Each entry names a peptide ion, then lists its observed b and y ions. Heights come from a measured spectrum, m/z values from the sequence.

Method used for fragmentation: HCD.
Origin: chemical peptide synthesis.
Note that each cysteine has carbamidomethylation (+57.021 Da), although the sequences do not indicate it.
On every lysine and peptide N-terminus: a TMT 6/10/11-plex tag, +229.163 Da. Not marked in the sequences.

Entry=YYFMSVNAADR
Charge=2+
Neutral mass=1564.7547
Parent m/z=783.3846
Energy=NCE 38
|ProductMz|relative abundance|label|
|:-:|:-:|:-:|
|175.119|100|y1|
|290.146|5|y2|
|361.183|9|y3|
|393.234|55|b1|
|432.220|7|y4|
|546.263|6|y5|
|556.297|36|b2|
|703.365|30|b3|
|732.363|10|y7|
|834.406|25|b4|
|863.404|10|y8|
|921.438|30|b5|
|1010.472|20|y9|
|1134.549|7|b7|
|1173.536|23|y10|
|1391.650|8|b10|

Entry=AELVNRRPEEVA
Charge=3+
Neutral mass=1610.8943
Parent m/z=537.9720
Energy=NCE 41
|ProductMz|relative abundance|label|
|:-:|:-:|:-:|
|189.123|19|y2|
|301.207|20|b1|
|428.735|5|y7²⁺|
|430.250|91|b2|
|456.777|15|b6²⁺|
|485.757|2|y8²⁺|
|534.827|11|b7²⁺|
|543.334|100|b3|
|544.261|6|y5|
|583.354|2|b8²⁺|
|591.833|29|y10²⁺|
|642.402|20|b4|
|647.875|6|b9²⁺|
|656.354|10|y11²⁺|
|700.362|10|y6|
|712.396|8|b10²⁺|
|756.445|9|b5|

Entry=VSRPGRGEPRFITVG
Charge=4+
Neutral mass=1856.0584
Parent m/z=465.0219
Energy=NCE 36
|ProductMz|relative abundance|label|
|:-:|:-:|:-:|
|175.108|48|y2|
|286.690|74|b3²⁺|
|294.854|16|b6³⁺|
|313.861|6|b7³⁺|
|329.239|19|b1|
|356.875|100|b8³⁺|
|363.727|3|b5²⁺|
|389.239|100|y4|
|416.271|19|b2|
|441.260|61|b10³⁺|
|481.272|10|y13³⁺|
|490.283|42|b11³⁺|
|510.283|6|y14³⁺|
|527.977|55|b12³⁺|
|534.809|52|b8²⁺|
|536.308|3|y5|
|561.660|74|b13³⁺|
|566.317|6|y10²⁺|
|572.372|6|b3|
|583.336|10|b9²⁺|
|594.683|10|b14³⁺|
|643.354|58|y12²⁺|
|789.462|45|y7|
|791.462|6|b12²⁺|

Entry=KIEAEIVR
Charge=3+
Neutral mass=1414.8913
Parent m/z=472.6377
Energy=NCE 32
|ProductMz|relative abundance|label|
|:-:|:-:|:-:|
|175.119|52|y1|
|274.187|2|y2|
|294.218|13|b1²⁺|
|350.760|6|b2²⁺|
|387.271|12|y3|
|415.281|20|b3²⁺|
|450.800|11|b4²⁺|
|515.321|100|b5²⁺|
|516.314|20|y4|
|571.863|63|b6²⁺|
|587.351|14|y5|
|621.397|31|b7²⁺|
|716.394|8|y6|
|829.478|10|y7|
|1029.635|5|b5|
|1142.719|2|b6|

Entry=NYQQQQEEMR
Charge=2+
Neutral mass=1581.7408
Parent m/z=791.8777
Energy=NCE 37
|ProductMz|relative abundance|label|
|:-:|:-:|:-:|
|175.119|85|y1|
|306.159|100|y2|
|344.213|79|b1|
|435.202|28|y3|
|507.276|44|b2|
|564.245|16|y4|
|635.335|69|b3|
|692.303|19|y5|
|763.394|54|b4|
|820.362|17|y6|
|891.452|47|b5|
|948.420|26|y7|
|1019.511|30|b6|
|1076.479|29|y8|
|1148.553|27|b7|
|1239.542|38|y9|
|1277.596|38|b8|

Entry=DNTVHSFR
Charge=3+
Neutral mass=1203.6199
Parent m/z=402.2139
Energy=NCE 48
|ProductMz|relative abundance|label|
|:-:|:-:|:-:|
|175.119|45|y1|
|273.643|3|y4²⁺|
|322.187|10|y2|
|345.197|100|b1|
|409.219|32|y3|
|459.240|68|b2|
|546.278|13|y4|
|560.288|16|b3|
|645.347|2|y5|